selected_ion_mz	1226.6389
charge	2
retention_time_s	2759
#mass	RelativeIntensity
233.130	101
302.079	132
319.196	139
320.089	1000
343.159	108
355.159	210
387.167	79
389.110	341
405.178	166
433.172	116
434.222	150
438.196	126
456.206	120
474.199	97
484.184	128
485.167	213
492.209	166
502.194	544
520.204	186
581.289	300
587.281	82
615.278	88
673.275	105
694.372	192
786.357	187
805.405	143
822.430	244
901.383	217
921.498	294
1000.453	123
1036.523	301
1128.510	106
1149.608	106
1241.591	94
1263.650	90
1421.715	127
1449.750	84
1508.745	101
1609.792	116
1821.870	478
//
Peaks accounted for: 1449.750 -> y14
Rank 1: KLTDLGDFIGIEGELFTTQVGAK
Estimated confidence: 60%

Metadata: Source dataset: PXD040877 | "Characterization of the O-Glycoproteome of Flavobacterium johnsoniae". The biological material was derived from Flavobacterium johnsoniae UW101. Conditions of this sample: strain: UW101; material: soluble fraction; extract: SDS-PAGE gel bands, trypsin digest. Protein cleavage by trypsin. What were the spectra measured on? Orbitrap Fusion Lumos.